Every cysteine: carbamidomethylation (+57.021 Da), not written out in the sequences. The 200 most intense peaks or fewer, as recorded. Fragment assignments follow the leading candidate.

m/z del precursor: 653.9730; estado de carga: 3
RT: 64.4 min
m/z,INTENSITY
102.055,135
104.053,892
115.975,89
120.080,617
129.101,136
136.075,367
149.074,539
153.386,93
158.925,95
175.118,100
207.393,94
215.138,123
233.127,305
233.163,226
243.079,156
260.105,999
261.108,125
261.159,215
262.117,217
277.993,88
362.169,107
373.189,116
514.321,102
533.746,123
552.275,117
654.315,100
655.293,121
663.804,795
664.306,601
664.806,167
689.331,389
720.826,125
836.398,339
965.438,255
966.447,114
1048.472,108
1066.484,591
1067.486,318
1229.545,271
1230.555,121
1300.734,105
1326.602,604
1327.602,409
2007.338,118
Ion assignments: 102.06 = E immonium, 104.05 = M immonium, 120.08 = F immonium, 136.08 = Y immonium, 175.12 = y1, 233.16 = internal-IF-CO, 243.08 = b2-NH3, 260.11 = b2, 261.11 = b2 isotope, 261.16 = internal-IF, 262.12 = internal-FN, 362.17 = internal-PYT, 373.19 = b3, 533.75 = y8²⁺, 552.28 = y4, 663.80 = y10²⁺, 664.31 = y10²⁺ isotope, 664.81 = y10²⁺ 2nd isotope, 689.33 = y5, 720.83 = y11²⁺, 836.40 = y6, 965.44 = y7, 966.45 = y7 isotope, 1048.47 = y8-H2O, 1066.48 = y8, 1067.49 = y8 isotope, 1229.55 = y9, 1230.56 = y9 isotope, 1326.60 = y10, 1327.60 = y10 isotope
Matches:
1. MQIFNPYTEFHEFTR | confident, 99%
PTMs: none
Matched intensity: 82%
From protein: EF-hand domain-containing protein D2-like (LOC116296524, A0A6P8HVH6)
Position in protein: 29-43

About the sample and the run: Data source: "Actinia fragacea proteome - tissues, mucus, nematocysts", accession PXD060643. The analysed material came from Actinia fragacea. Experimental condition: extract: SDT buffer protein extract, trypsin digest. The proteins were cleaved with trypsin. Spectrometer: Q Exactive HF.